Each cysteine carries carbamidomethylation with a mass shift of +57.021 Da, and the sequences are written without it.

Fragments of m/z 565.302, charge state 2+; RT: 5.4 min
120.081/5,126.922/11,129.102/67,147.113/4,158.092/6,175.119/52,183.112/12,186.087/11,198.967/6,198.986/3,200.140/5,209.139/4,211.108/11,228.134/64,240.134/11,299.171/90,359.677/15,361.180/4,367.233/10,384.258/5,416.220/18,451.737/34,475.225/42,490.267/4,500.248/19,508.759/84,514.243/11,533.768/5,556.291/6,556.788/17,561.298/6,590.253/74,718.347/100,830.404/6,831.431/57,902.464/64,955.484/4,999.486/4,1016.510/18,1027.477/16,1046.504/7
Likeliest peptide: INALKDNADR (confidence 0.99)
Intensity explained: 81%
Cleavages seen: 8 of 9
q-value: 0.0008
Matched peaks:
120.081/5 = ?,126.922/11 = ?,129.102/67 = ?,147.113/4 = ?,158.092/6 = y1-17,175.119/52 = y1,183.112/12 = ?,186.087/11 = internal-NA,198.967/6 = ?,198.986/3 = ?,200.140/5 = a2,209.139/4 = ?,211.108/11 = b2-17,228.134/64 = b2,240.134/11 = ?,299.171/90 = b3,359.677/15 = y6(2+),361.180/4 = y3,367.233/10 = ?,384.258/5 = ?,416.220/18 = y7(2+),451.737/34 = y8(2+),475.225/42 = y4,490.267/4 = ?,500.248/19 = y9-17(2+),508.759/84 = y9(2+),514.243/11 = ?,533.768/5 = ?,556.291/6 = p-18(2+),556.788/17 = p-17(2+),561.298/6 = ?,590.253/74 = y5,718.347/100 = y6,830.404/6 = ?,831.431/57 = y7,902.464/64 = y8,955.484/4 = b9,999.486/4 = y9-17,1016.510/18 = y9,1027.477/16 = ?,1046.504/7 = ?

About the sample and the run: Digest: trypsin. MS2 fragmentation method: HCD.